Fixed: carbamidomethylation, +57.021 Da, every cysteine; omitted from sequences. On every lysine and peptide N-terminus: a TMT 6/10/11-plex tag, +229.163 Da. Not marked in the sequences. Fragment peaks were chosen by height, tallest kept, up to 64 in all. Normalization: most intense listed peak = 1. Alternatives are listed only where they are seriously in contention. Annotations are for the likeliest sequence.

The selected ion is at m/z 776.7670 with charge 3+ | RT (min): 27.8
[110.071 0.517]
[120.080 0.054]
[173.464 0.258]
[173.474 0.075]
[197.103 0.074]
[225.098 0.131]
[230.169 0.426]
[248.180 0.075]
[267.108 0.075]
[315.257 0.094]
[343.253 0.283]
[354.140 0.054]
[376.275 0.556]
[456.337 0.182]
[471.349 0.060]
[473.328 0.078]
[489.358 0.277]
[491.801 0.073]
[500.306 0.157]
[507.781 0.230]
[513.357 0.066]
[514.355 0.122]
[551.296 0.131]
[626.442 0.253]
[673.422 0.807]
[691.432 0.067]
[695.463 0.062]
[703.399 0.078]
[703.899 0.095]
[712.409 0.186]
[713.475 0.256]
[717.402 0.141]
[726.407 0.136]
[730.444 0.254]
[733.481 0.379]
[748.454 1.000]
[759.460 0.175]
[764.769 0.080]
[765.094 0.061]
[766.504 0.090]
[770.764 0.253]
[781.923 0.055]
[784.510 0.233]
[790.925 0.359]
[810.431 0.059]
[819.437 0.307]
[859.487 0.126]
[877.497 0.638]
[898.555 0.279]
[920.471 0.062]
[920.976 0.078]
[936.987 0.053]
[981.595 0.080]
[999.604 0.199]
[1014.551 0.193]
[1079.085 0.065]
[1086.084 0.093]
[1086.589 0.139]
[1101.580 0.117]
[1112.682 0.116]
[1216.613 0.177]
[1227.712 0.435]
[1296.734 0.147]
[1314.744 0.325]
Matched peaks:
  376.275 y1
  489.358 y2
  691.432 y3
  748.454 y4
  877.497 y5
  1014.551 y6
  507.781 y6^2
  1101.580 y7
  551.296 y7^2
  1216.613 y8
  936.987 y15^2
  343.253 b1
  456.337 b2
  513.357 b3
  626.442 b4
  713.475 b5
  784.510 b6
  898.555 b7
  999.604 b8
  1112.682 b9
  1227.712 b10
  1314.744 b11
  726.407 b12^2
  790.925 b13^2
  819.437 b14^2
  920.471 b15^2
  471.349 y2-18
  673.422 y3-18
  730.444 y4-18
  859.487 y5-18
  695.463 b5-18
  766.504 b6-18
  981.595 b8-18
  1296.734 b11-18
  717.402 b12-18^2
  781.923 b13-18^2
  810.431 b14-18^2
  315.257 a1
  770.764 prec-18^3
  197.103 internal SH-28
  225.098 internal SH
  267.108 internal HE
  354.140 internal SHE
  110.071 imm(H)
  230.169 cleaved tag
  920.976 b15^2 M+1
Possible sequences: {"LIGLSANTLDSHEGW[+15.9949]IK": "highly likely, 90%"}
Modified residues: oxidation on W15 | Elemental formula: C99[13C]8H172N24[15N]2O31 | Theoretical neutral mass: 2327.2891 Da | Precursor mass error: -4.3 ppm | Matched intensity: 82% | Cleavages seen: 16 of 16 | Source protein: Putative mitochondrial peroxiredoxin prx1 protein (CTHT_0047710, G0SAT5) | Neutral mass: 2327.279 Da | Residues whose order the peaks leave open: none

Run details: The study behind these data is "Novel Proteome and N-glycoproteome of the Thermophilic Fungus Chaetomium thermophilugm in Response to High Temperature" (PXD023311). The sample originates from Thermochaetoides thermophila. Experimental condition: strain: CGMCC 3.17990; material: mycelium; medium: CCM medium; time: 3 days growth; temperature: 30, 50 and 55 °C mixed in one TMT set; fraction: 11. Enzyme used for proteolysis: trypsin. Spectra were acquired by HCD fragmentation; the instrument was Q Exactive Plus.